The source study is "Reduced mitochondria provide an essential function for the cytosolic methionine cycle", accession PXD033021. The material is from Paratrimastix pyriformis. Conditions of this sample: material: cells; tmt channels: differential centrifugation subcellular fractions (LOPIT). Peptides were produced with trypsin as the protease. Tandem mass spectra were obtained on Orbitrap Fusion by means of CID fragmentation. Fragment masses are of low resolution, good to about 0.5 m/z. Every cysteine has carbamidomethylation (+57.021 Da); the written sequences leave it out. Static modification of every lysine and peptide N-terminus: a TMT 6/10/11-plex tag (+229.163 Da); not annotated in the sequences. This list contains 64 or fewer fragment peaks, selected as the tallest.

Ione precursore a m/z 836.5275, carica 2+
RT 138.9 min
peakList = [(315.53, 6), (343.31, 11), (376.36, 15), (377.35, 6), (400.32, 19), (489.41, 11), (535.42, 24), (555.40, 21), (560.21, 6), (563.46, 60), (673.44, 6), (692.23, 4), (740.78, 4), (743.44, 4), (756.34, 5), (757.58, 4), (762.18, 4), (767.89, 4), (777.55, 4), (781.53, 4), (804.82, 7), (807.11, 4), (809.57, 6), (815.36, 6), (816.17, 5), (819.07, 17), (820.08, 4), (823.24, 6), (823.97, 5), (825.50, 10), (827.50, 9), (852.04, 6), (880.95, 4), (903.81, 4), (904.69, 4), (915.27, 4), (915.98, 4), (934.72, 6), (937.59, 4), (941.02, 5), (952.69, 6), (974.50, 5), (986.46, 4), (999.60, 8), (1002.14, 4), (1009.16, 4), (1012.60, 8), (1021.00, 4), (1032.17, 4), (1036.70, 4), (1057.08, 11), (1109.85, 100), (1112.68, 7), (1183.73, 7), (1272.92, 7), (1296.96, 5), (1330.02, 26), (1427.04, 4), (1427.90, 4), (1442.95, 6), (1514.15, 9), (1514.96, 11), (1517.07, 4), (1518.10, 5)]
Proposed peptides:
1. IGYPPLELALK: 0.99
PTMs: only the fixed ones
Chemical formula: C75[13C]8H136N14[15N]2O19
Theoretical neutral mass: 1671.0377 Da
Backbone bonds with an ion: 8 of 10
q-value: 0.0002
From protein: Ankyrin 2 (PAPYR_7006, A0ABQ8UE36)
Taxon: Paratrimastix pyriformis
Neutral mass: 1671.040 Da
Assigned peaks: 343.31 [b_1] | 376.36 [y_1] | 400.32 [b_2] | 489.41 [y_2] | 535.42 [a_3] | 555.40 [y_8^2] | 563.46 [b_3] | 673.44 [y_4] | 827.50 [precursor-18^2] | 999.60 [b_7] | 1012.60 [y_7] | 1109.85 [y_8] | 1112.68 [b_8] | 1183.73 [b_9] | 1272.92 [y_9] | 1296.96 [b_10] | 1330.02 [y_10]